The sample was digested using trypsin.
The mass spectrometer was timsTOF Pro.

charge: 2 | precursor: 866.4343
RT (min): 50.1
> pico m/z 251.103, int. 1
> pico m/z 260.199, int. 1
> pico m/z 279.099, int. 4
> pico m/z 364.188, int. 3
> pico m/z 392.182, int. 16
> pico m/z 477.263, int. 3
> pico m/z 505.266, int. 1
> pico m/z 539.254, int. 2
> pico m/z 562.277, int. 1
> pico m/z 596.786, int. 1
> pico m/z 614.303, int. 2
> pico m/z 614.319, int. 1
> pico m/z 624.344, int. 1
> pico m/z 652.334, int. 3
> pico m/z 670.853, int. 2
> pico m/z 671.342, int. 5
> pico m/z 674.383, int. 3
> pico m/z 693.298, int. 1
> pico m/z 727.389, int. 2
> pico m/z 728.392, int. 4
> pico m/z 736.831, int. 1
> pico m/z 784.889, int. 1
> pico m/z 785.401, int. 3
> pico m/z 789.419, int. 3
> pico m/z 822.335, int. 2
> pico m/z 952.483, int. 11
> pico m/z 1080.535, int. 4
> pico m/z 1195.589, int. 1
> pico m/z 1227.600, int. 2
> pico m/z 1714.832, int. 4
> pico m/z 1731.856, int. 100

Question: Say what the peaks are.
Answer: y2 = 260.199, y5 = 674.383, y6 = 789.419, y7 = 952.483, y8 = 1080.535, y9 = 1227.600, y9 2+ = 614.303, y10 2+ = 670.853, y11 2+ = 727.389, b2 = 279.099, b3 = 392.182, b4 = 505.266, b5 = 652.334, b11 2+ = 736.831, a2 = 251.103, a3 = 364.188, a5 = 624.344, p = 1731.856

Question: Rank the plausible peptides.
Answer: YDLLFQYDREELK
How sure: high
Other contenders: none found

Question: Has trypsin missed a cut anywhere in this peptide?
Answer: 1 skipped, after R9.